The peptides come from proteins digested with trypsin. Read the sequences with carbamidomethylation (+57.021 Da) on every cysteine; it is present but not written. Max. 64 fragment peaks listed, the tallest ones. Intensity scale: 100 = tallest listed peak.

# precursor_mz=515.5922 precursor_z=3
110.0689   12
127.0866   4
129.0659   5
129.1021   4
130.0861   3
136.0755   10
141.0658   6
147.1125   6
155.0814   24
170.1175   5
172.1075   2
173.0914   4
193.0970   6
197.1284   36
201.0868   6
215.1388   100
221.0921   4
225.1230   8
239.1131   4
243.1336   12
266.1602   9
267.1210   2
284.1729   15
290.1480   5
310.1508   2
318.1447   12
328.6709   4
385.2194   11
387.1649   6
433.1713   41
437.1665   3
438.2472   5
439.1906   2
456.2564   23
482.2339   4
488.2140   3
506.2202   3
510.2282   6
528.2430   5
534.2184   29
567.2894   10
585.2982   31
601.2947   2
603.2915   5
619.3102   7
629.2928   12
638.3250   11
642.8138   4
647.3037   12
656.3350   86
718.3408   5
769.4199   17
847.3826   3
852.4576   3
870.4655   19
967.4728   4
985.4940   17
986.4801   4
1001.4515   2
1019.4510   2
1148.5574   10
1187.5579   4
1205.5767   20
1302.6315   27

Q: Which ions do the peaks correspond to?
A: 110.0689 -> immonium H; 127.0866 -> int(PG-CO); 129.1021 -> y1-H2O; 130.0861 -> y1-NH3; 136.0755 -> immonium Y; 147.1125 -> y1; 155.0814 -> int(PG); 173.0914 -> int(AT); 193.0970 -> int(GY-CO); 201.0868 -> int(AE); 215.1388 -> a2; 221.0921 -> int(GY); 225.1230 -> b2-H2O; 239.1131 -> int(TH); 243.1336 -> b2; 266.1602 -> y2-H2O; 284.1729 -> y2; 310.1508 -> int(ATH); 318.1447 -> int(PGY); 328.6709 -> y6++; 385.2194 -> y3; 433.1713 -> int(PGYD); 437.1665 -> int(GYDT); 438.2472 -> y4-H2O; 439.1906 -> int(EATH); 456.2564 -> y4; 534.2184 -> int(PGYDT); 567.2894 -> y5-H2O; 585.2982 -> y5; 603.2915 -> y11++; 638.3250 -> y6-H2O; 642.8138 -> y12-H2O++; 647.3037 -> int(PGYDTI); 656.3350 -> y6; 769.4199 -> y7; 852.4576 -> y8-H2O; 870.4655 -> y8; 985.4940 -> y9; 1148.5574 -> y10; 1187.5579 -> y11-H2O; 1205.5767 -> y11; 1302.6315 -> y12

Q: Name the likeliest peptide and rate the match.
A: ELPGYDTIAEATHK
How sure: 99%

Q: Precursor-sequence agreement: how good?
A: Theoretical m/z = 515.5912, thus error = +1.9 ppm.

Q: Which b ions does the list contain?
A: b2.

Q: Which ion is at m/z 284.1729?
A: The peak at m/z 284.1729 is assigned to y2, which represents the last 2 residues (HK), charge 1+.

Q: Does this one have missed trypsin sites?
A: No, none.